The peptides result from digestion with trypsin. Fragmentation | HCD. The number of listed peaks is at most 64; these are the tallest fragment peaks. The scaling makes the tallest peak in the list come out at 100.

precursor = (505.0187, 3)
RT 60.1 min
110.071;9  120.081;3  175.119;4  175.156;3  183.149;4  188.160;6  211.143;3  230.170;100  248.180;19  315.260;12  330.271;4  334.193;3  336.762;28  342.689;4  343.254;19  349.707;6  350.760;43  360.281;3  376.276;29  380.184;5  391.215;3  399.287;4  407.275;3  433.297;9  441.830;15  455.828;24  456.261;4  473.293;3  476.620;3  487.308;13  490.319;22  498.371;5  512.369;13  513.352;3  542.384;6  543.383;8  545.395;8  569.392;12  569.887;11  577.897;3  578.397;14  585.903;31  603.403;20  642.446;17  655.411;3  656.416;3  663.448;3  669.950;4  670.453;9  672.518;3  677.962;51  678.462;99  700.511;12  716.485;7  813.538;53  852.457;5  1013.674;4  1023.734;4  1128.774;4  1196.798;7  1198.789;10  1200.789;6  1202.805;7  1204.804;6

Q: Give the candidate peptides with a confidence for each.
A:
1. (+229.16)-LK(+229.16)PLLNK(+229.16) (99%)

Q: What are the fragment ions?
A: 376.28: y1, 490.32: y2, 603.40: y3, 716.49: y4, 813.54: y5, 407.28: y5²⁺, 585.90: y6²⁺, 343.25: b1, 700.51: b2, 350.76: b2²⁺, 399.29: b3²⁺, 455.83: b4²⁺, 1023.73: b5, 512.37: b5²⁺, 569.39: b6²⁺, 473.29: y2-NH3, 315.26: a1, 672.52: a2, 230.17: intact tag

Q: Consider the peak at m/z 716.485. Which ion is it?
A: That peak, m/z 716.485, is y4: the last 4 residues (LLNK), charge 1+.

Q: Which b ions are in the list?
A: b1, b2, b3, b4, b5 and b6.

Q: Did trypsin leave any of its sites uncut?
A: No site was missed.